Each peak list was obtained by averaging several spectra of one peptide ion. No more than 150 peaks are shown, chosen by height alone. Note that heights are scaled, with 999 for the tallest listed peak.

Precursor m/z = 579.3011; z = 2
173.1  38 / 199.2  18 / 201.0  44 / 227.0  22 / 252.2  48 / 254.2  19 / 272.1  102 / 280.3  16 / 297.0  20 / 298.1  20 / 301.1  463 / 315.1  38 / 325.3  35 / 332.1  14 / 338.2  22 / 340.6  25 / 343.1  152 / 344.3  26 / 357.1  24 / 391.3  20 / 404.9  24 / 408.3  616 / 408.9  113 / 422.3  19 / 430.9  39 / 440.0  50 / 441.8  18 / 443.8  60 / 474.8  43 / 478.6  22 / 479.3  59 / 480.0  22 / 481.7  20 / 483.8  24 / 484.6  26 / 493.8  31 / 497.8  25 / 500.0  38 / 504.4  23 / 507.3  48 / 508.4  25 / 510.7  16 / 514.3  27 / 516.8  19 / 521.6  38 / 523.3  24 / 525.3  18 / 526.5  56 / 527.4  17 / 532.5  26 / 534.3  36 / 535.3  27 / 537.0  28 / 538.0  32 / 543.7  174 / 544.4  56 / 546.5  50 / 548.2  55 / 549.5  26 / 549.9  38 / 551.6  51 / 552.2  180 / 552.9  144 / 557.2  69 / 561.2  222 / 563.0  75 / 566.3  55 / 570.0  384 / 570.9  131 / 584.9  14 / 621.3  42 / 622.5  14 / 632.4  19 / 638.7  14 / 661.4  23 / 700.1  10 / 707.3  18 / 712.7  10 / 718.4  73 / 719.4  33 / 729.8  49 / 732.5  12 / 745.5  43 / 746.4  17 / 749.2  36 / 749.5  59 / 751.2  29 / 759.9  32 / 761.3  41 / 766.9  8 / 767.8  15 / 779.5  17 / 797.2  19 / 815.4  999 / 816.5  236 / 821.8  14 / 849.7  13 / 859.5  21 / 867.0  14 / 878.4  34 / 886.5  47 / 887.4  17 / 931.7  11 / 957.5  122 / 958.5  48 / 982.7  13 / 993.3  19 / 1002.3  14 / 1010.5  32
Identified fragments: 173.1 a2, 201.0 b2, 272.1 b3, 315.1 a4, 325.3 b4-H2O, 338.2 y2, 343.1 b4, 408.3 y7^2, 570.0 prec-H2O^2, 621.3 y5, 718.4 y6, 719.4 y6 iso1, 815.4 y7, 816.5 y7 iso1, 886.5 y8, 887.4 y8 iso1, 957.5 y9, 958.5 y9 iso1
Potential peptides: {"SIAAPPGPEYR": "high"}
Modified residues: none
Elemental formula: C52H80N14O16
Monoisotopic mass: 1156.5877 Da
Share of listed intensity explained: 44%
Backbone bonds with an ion: 6 of 10
Protein: Inositol-1,4,5-trisphosphate 5-phosphatase 1 (syj1, O43001)
Stretches of unproven order: S1-I2, G7-E9, Y10-R11

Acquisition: The sample was obtained from Schizosaccharomyces pombe. Frag. method: CID. Fragment m/z values are accurate only to about 0.5.